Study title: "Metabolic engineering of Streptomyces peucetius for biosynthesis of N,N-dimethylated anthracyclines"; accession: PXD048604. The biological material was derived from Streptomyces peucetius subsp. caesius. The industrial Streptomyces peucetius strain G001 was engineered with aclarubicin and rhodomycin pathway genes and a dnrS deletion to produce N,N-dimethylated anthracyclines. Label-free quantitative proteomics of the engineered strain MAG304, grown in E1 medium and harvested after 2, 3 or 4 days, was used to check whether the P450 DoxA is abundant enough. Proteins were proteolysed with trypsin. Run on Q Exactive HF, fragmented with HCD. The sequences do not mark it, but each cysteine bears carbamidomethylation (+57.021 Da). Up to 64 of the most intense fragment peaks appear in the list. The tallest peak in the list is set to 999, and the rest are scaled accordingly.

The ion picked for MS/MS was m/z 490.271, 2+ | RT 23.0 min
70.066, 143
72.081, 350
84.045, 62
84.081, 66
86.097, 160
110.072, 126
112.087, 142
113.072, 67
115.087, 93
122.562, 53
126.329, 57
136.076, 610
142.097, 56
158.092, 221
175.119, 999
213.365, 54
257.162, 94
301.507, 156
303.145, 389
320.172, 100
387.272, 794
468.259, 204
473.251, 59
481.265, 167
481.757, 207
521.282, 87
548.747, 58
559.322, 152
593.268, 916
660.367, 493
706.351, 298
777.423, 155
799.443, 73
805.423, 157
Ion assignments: {"72.081": "immonium V", "86.097": "immonium L/I", "112.087": "immonium R-NH3", "136.076": "immonium Y", "158.092": "y1-NH3", "175.119": "y1", "257.162": "y2-NH3", "303.145": "b2-NH3", "320.172": "b2", "387.272": "y3", "481.265": "precursor-H2O^2", "481.757": "precursor-NH3^2", "559.322": "y5", "593.268": "b5", "660.367": "y6", "706.351": "b6", "777.423": "a7", "799.443": "y7-NH3", "805.423": "b7"}
Putative peptide: YRTGDLVR [98%]
Modifications: none
Formula: C42H70N14O13
Backbone bonds with an ion: 5 of 7
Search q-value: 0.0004
Species: Streptomyces peucetius